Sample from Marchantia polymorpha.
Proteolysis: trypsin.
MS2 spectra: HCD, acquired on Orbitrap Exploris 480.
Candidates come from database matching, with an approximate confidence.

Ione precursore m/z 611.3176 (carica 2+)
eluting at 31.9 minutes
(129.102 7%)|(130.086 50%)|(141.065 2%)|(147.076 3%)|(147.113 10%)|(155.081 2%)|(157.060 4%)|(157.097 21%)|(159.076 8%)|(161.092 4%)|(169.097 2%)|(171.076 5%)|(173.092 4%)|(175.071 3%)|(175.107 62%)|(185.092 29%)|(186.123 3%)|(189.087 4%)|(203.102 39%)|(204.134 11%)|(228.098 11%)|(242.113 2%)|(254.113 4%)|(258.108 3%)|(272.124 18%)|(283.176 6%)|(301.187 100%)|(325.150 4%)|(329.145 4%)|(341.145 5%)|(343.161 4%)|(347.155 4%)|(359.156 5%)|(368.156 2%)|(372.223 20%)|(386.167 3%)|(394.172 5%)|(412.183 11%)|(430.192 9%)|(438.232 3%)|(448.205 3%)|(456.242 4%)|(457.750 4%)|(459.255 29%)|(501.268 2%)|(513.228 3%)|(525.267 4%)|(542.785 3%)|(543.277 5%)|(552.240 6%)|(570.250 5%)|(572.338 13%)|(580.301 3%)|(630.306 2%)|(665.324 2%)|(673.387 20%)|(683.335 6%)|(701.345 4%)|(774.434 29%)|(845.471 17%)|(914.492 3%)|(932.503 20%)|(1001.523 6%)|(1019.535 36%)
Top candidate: TTSSATTISAPGK, probability 99%
Molecular formula: C50H88N14O21
Calculated mass: 1220.6248 Da
Mass error: -3.4 ppm
Explained intensity: 82%
Cleavages seen: 11 of 12
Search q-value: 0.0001
Protein match: C2H2-type domain-containing protein (AXG93_2294s1380, A0A176WEI8)
Location: 277-289
Protein's organism: Marchantia polymorpha
Observed mass: 1220.621 Da
Fragment annotation: 129.102 [y1-H2O] | 130.086 [y1-NH3] | 141.065 [internal SA-H2O] | 147.076 [internal SS-CO] | 147.113 [y1] | 155.081 [internal PG] | 157.060 [internal SS-H2O] | 159.076 [internal SA] | 161.092 [internal TS-CO] | 169.097 [internal AP] | 171.076 [internal TS-H2O] | 173.092 [internal AT] | 175.071 [internal SS] | 175.107 [a2] | 185.092 [b2-H2O] | 186.123 [y2-H2O] | 189.087 [internal TS] | 203.102 [b2] | 204.134 [y2] | 272.124 [b3-H2O] | 283.176 [y3-H2O] | 301.187 [y3] | 347.155 [internal TSSA] | 359.156 [b4-H2O] | 372.223 [y4] | 430.192 [b5-H2O] | 448.205 [b5] | 457.750 [y10-H2O++] | 459.255 [y5] | 501.268 [y11-H2O++] | 572.338 [y6] | 673.387 [y7] | 774.434 [y8] | 845.471 [y9] | 914.492 [y10-H2O] | 932.503 [y10] | 1001.523 [y11-H2O] | 1019.535 [y11]